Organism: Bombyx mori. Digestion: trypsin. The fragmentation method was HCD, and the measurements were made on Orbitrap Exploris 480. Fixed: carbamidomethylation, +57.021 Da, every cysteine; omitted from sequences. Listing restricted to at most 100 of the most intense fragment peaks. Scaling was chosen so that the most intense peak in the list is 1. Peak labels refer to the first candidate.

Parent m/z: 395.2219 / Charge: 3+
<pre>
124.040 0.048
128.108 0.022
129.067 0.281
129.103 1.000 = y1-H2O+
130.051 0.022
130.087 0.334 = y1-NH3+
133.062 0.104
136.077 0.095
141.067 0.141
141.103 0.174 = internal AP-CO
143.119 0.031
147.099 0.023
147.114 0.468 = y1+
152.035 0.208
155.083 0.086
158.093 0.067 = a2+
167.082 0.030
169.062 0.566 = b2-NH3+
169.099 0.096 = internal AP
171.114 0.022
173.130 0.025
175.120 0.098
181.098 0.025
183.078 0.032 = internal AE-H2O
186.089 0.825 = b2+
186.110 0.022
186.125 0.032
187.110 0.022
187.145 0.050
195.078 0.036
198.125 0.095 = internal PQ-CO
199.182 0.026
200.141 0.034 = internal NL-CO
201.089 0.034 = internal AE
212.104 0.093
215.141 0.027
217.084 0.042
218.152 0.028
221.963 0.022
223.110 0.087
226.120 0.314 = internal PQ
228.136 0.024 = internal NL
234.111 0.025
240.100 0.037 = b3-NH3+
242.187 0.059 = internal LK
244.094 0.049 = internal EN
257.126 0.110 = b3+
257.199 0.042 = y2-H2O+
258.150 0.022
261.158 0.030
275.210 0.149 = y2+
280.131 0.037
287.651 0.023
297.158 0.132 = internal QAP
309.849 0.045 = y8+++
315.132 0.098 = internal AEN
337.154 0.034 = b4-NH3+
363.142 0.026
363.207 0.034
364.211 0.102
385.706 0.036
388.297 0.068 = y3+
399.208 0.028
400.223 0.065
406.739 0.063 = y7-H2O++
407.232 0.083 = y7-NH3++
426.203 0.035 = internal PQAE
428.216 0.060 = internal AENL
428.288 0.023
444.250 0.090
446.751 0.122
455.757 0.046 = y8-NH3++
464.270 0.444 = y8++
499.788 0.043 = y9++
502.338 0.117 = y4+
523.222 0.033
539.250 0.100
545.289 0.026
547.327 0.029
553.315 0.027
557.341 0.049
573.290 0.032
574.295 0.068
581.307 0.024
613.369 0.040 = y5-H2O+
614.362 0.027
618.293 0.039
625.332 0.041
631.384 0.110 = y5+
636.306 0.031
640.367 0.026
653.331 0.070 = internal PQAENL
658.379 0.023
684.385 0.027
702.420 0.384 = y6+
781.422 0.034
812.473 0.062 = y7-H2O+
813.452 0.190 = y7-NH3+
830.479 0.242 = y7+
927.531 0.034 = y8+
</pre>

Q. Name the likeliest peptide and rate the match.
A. GQAPQAENLKK, probability 99%